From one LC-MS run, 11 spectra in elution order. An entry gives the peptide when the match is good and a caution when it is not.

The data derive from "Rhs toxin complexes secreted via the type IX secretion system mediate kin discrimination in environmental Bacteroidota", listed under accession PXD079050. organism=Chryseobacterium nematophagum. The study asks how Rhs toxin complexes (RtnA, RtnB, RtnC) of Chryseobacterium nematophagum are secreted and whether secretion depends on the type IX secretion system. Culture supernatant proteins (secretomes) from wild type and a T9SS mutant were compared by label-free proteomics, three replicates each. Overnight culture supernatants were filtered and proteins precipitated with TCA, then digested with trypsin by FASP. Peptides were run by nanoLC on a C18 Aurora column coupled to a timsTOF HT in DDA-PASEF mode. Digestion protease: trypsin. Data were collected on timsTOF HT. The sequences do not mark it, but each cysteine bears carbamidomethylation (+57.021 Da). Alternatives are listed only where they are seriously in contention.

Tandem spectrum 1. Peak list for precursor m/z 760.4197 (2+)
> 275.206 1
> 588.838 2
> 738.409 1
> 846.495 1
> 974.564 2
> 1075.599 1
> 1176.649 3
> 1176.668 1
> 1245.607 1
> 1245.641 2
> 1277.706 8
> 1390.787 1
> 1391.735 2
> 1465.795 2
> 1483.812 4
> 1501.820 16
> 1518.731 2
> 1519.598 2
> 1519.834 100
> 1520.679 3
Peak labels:
* 275.206 = y(2)
* 846.495 = y(7)
* 974.564 = y(8)
* 1075.599 = y(9)
* 1176.649 = y(10)
* 588.838 = y(10)^2
* 1277.706 = y(11)
* 1390.787 = y(12)
* 1245.641 = b(11)
* 1519.834 = precursor
Likeliest peptide: EITTTQDKNTIKK
P(correct): 0.90

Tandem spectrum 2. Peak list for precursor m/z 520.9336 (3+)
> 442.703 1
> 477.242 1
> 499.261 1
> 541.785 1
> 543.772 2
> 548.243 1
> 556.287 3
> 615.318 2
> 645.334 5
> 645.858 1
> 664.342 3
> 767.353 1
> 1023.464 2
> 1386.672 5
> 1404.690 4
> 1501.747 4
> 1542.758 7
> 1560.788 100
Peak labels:
* 664.342 = y(5)
* 645.334 = y(11)^2
* 1404.690 = y(12)
* 1386.672 = b(12)
* 548.243 = y(4)-NH3
* 767.353 = b(7)-NH3
* 1560.788 = precursor
Likeliest peptide: RDPSRDGIVNFER
P(correct): 0.90

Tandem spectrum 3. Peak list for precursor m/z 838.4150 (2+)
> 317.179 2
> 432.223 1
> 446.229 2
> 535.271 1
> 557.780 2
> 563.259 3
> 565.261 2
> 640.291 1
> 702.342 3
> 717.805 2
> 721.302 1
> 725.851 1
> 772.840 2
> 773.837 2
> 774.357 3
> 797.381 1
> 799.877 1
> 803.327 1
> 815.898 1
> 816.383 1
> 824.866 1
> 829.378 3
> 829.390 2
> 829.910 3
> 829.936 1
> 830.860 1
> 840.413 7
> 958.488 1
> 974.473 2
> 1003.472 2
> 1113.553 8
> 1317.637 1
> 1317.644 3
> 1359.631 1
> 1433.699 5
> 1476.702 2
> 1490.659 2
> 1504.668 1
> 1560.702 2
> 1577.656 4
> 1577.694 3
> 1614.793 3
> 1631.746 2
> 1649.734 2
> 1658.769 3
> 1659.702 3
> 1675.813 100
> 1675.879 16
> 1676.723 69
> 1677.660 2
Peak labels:
* 446.229 = y(4)
* 958.488 = y(9)
* 1433.699 = y(13)
* 1003.472 = b(9)
* 829.910 = precursor-NH3^2
* 1675.813 = precursor
Likeliest peptide: IEKDTMGEVQVPSDK
P(correct): 0.90

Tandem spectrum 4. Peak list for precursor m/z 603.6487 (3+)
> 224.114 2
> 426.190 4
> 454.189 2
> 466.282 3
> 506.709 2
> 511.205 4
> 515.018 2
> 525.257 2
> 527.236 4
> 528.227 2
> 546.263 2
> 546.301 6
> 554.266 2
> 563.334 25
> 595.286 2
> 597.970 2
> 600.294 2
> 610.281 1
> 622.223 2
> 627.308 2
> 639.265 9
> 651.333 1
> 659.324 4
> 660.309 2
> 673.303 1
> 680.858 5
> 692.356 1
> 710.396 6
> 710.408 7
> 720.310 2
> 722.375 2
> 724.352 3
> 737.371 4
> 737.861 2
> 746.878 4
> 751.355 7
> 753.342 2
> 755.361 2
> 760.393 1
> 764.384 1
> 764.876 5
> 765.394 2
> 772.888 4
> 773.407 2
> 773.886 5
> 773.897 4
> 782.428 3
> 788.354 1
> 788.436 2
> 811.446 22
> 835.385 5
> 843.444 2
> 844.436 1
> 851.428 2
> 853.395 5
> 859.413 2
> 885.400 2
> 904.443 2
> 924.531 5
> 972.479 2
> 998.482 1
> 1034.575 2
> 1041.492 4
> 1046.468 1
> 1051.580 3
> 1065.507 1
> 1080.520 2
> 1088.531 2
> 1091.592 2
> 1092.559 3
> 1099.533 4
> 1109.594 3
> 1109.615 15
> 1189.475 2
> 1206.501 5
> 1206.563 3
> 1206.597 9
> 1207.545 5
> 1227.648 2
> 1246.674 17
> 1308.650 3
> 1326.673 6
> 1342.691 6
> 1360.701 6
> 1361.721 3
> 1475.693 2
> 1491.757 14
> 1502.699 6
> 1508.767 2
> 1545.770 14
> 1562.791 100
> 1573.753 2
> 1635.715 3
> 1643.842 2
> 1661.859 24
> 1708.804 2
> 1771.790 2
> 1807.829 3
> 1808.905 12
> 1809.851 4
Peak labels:
* 466.282 = y(3)
* 563.334 = y(4)
* 710.396 = y(5)
* 811.446 = y(6)
* 924.531 = y(7)
* 1109.615 = y(9)
* 1246.674 = y(10)
* 1360.701 = y(11)
* 680.858 = y(11)^2
* 1491.757 = y(12)
* 1562.791 = y(13)
* 1661.859 = y(14)
* 885.400 = b(8)
* 998.482 = b(9)
* 1099.533 = b(10)
* 546.301 = y(4)-NH3
* 1034.575 = y(8)-H2O
* 1091.592 = y(9)-H2O
* 1342.691 = y(11)-H2O
* 737.371 = y(12)-H2O^2
* 737.861 = y(12)-NH3^2
* 1545.770 = y(13)-NH3
* 772.888 = y(13)-H2O^2
* 1643.842 = y(14)-H2O
* 597.970 = precursor-NH3^3
* 454.189 = int(AMNH)
Likeliest peptide: FVAMNHGQLTFPYKR
P(correct): 0.99

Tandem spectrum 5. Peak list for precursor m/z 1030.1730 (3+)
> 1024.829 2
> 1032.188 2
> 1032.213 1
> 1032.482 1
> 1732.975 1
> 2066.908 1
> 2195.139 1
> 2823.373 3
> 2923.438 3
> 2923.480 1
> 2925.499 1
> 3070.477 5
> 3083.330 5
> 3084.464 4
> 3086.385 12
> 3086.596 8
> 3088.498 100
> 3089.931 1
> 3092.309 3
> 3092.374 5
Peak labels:
* 1732.975 = b(16)
* 2195.139 = b(20)
* 2923.438 = b(27)
* 3088.498 = precursor
Likeliest peptide: LLNSITRPGSDHVTLKYPSDGDEDVNVM(ox)
P(correct): 0.60

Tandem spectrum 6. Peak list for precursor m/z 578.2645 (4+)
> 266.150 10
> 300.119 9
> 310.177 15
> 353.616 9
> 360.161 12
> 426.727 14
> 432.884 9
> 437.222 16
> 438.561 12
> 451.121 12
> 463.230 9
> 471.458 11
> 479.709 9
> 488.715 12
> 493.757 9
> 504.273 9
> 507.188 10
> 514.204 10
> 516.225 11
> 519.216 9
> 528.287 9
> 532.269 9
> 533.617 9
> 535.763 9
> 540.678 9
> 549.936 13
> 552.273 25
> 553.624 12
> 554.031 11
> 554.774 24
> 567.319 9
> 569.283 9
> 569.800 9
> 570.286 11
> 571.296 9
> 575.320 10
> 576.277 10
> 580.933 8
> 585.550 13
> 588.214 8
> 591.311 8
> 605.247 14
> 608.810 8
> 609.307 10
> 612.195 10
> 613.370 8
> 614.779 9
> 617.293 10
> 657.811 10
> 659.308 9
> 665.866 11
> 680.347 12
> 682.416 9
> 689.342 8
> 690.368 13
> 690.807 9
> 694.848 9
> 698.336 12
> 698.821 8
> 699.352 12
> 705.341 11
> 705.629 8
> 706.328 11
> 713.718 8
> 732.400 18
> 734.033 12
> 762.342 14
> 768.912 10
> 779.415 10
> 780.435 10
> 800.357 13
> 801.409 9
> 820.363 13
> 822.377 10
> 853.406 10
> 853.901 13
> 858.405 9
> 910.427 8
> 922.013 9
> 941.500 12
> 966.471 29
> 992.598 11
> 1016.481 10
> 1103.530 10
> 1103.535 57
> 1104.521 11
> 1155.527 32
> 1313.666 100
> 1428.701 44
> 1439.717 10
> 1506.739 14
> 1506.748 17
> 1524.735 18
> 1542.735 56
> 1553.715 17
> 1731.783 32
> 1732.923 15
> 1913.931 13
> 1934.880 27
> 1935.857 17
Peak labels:
* 310.177 = y(2)
* 576.277 = y(4)
* 966.471 = y(7)
* 1103.530 = y(8)
* 552.273 = y(8)^2
* 608.810 = y(9)^2
* 1313.666 = y(10)
* 438.561 = y(10)^3
* 1428.701 = y(11)
* 1542.735 = y(12)
* 853.406 = y(13)^2
* 910.427 = y(14)^2
* 1934.880 = y(15)
* 605.247 = b(5)
* 706.328 = y(11)-NH3^2
* 1524.735 = y(12)-H2O
* 588.214 = b(5)-NH3
* 1155.527 = precursor^2
* 360.161 = int(MLD)
* 463.230 = int(DPLH)
* 507.188 = int(DNYN)
* 609.307 = y(9)^2 iso1
* 853.901 = y(13)^2 iso1
Likeliest peptide: MMLDNYNDPLHDFKEHYK
P(correct): 0.99

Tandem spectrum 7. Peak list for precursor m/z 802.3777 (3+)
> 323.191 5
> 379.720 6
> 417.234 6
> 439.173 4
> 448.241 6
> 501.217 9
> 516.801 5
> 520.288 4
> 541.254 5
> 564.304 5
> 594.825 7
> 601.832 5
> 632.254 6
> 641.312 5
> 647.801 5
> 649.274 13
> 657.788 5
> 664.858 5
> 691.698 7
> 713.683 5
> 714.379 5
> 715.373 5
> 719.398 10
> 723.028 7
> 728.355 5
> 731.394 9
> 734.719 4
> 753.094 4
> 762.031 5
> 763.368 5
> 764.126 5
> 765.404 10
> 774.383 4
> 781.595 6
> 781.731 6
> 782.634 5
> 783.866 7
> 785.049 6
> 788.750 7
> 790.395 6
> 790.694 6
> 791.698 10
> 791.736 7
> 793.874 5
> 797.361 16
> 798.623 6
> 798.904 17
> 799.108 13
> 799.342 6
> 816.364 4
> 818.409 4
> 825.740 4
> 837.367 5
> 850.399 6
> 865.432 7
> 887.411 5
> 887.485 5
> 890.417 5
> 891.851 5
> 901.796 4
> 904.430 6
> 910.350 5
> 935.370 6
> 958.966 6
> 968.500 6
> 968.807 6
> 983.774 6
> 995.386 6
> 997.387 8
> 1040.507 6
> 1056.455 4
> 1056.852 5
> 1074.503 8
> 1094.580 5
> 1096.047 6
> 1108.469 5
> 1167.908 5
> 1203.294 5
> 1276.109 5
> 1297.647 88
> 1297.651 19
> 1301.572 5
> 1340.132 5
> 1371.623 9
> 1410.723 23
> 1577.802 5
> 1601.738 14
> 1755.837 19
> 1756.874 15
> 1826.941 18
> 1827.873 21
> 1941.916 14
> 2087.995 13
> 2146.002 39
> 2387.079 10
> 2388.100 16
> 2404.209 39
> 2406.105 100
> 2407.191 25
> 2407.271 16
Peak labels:
* 448.241 = y(4)
* 719.398 = y(7)
* 1297.647 = y(13)
* 1410.723 = y(14)
* 798.904 = y(15)^2
* 1827.873 = y(17)
* 1941.916 = y(18)
* 2146.002 = y(20)
* 649.274 = b(6)
* 995.386 = b(8)
* 1108.469 = b(9)
* 790.395 = y(15)-NH3^2
* 632.254 = b(6)-NH3
* 799.342 = b(14)-H2O^2
Likeliest peptide: MQGFNACWIPGTDHASIATEAK
P(correct): 0.90

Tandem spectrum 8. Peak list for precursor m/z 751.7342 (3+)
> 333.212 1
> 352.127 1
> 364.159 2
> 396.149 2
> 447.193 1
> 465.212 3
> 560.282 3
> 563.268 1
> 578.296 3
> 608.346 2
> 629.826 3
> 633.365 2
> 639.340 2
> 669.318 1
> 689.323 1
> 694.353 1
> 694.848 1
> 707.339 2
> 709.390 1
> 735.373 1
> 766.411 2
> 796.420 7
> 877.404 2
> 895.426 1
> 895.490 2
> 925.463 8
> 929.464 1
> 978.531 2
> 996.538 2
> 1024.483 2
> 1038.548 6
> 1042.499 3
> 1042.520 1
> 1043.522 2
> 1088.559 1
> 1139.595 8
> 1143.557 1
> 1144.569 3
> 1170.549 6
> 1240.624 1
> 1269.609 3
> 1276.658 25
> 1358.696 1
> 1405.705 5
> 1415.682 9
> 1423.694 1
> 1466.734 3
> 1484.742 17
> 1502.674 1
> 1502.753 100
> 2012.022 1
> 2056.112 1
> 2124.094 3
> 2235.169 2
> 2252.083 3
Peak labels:
* 766.411 = y(6)
* 929.464 = y(7)
* 1043.522 = y(8)
* 1144.569 = y(9)
* 1358.696 = y(11)
* 2012.022 = y(16)
* 633.365 = b(5)
* 796.420 = b(6)
* 895.490 = b(7)
* 996.538 = b(8)
* 1240.624 = y(10)-NH3
* 978.531 = b(8)-H2O
* 735.373 = b(12)-H2O^2
Likeliest peptide: KLDLYYVTLTNYDKTFQK
P(correct): 0.90

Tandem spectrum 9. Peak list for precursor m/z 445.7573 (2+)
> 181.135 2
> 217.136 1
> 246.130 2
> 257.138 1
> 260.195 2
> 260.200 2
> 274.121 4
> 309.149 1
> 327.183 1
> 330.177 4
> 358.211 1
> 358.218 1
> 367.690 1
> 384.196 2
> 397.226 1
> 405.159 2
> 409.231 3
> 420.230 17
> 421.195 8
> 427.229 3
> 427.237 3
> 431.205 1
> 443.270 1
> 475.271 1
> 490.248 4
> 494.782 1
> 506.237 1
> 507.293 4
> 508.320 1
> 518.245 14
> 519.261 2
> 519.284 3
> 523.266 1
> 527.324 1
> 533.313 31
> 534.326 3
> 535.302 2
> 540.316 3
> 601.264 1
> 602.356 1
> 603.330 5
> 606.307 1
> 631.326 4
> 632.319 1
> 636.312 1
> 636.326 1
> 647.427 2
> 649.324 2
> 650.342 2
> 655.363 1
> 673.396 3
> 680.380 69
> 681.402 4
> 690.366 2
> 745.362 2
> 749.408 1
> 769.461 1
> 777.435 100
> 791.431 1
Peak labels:
* 260.195 = y(2)
* 420.230 = y(3)
* 533.313 = y(4)
* 680.380 = y(5)
* 777.435 = y(6)
* 358.211 = b(3)
* 631.326 = b(5)
* 603.330 = a(5)
* 274.121 = int(LC)
* 518.245 = int(PFLC)
Likeliest peptide: IPFLCLK
P(correct): 0.90

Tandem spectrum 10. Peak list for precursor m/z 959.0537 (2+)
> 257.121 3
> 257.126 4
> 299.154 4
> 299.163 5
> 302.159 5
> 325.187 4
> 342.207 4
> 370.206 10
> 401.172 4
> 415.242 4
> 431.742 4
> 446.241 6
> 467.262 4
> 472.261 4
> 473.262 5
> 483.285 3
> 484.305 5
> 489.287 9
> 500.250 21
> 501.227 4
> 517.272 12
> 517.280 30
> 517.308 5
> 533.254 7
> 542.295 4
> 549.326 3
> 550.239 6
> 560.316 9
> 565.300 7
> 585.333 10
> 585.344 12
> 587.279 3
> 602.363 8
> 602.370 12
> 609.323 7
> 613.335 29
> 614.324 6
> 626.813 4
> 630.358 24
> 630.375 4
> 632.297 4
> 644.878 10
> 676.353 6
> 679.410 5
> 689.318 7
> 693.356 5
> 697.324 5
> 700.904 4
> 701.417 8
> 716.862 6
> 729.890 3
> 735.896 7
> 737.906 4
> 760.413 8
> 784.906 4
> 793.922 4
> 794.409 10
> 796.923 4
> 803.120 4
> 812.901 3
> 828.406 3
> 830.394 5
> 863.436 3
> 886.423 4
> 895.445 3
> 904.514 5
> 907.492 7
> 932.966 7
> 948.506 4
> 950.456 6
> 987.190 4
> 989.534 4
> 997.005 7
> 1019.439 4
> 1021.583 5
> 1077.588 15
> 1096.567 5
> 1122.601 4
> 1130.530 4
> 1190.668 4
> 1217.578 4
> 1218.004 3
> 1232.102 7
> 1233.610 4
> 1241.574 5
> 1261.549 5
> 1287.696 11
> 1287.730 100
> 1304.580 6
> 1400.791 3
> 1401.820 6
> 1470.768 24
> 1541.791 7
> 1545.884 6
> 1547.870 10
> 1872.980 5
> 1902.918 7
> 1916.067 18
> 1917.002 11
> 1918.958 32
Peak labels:
* 609.323 = y(5)
* 794.409 = y(7)
* 907.492 = y(8)
* 1077.588 = y(10)
* 1190.668 = y(11)
* 1287.730 = y(12)
* 1400.791 = y(13)
* 700.904 = y(13)^2
* 1547.870 = y(14)
* 257.126 = b(3)
* 370.206 = b(4)
* 517.280 = b(5)
* 630.358 = b(6)
* 500.250 = b(5)-NH3
* 613.335 = b(6)-NH3
* 602.363 = a(6)
* 446.241 = int(NALF)
Likeliest peptide: ANALFLPIGIINAGIEYK
P(correct): 0.99

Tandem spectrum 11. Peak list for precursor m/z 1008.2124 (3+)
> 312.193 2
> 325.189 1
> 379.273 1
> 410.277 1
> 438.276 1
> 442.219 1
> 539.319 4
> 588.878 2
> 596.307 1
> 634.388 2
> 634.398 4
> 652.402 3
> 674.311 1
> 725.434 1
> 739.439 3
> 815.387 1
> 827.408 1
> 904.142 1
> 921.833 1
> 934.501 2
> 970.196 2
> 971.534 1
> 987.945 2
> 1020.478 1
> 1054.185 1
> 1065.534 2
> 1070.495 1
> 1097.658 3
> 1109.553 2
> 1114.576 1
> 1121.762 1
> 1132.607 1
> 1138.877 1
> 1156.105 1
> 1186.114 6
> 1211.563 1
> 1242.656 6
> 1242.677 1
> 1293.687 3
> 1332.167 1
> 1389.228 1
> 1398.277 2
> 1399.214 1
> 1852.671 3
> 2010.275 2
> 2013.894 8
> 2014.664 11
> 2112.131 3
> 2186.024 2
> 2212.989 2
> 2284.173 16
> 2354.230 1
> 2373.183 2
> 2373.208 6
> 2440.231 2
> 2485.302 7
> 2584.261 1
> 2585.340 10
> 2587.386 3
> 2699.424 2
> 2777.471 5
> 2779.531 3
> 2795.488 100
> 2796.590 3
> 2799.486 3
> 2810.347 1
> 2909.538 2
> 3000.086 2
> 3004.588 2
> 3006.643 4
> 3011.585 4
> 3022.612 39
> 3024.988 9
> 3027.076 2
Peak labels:
* 725.434 = y(6)
* 588.878 = y(10)^2
* 2112.131 = y(18)
* 2284.173 = y(20)
* 1186.114 = y(21)^2
* 1242.656 = y(22)^2
* 2585.340 = y(23)
* 2795.488 = y(25)
* 970.196 = y(26)^3
* 325.189 = b(3)
* 438.276 = b(4)
* 539.319 = b(5)
* 652.402 = b(6)
* 739.439 = b(7)
* 2354.230 = y(21)-NH3
* 2777.471 = y(25)-H2O
* 1389.228 = y(25)-H2O^2
* 634.388 = b(6)-H2O
* 410.277 = a(4)
* 3022.612 = precursor
* 312.193 = int(PLT)
Likeliest peptide: NLPLTLSGDFNLTDDTEPIKILSQHLK
P(correct): 0.90